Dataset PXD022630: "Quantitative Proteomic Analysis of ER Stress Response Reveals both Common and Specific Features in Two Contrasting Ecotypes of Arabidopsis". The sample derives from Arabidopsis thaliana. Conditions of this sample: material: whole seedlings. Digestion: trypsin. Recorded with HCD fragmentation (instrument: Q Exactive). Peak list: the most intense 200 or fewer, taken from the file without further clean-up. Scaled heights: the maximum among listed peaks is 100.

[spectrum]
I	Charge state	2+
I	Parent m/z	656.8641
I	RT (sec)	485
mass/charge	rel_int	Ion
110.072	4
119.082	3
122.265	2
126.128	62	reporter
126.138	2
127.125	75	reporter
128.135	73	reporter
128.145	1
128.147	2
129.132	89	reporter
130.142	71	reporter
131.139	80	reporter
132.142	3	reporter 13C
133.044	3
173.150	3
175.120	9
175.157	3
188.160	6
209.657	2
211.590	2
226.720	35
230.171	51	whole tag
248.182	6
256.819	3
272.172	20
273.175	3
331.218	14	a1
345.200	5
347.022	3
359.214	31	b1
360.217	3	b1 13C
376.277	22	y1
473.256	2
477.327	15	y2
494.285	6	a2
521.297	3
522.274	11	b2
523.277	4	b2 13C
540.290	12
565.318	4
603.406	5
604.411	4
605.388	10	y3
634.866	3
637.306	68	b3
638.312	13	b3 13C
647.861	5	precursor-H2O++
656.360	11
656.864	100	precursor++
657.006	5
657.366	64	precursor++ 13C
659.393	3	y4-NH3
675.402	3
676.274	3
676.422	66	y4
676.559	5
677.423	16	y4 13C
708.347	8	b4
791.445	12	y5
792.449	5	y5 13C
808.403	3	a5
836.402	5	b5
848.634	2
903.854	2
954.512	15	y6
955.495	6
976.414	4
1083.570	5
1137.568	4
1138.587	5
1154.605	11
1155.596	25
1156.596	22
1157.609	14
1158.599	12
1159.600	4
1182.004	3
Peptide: (tmt)-EYN(deam)AQTK(tmt) - fairly high
Elemental formula: C52[13C]8H95N11[15N]2O19
Precursor error: +4.6 ppm
Share of listed intensity explained: 77%
Bonds covered: 6 of 6
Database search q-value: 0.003
Order not fixed by the main ion series: none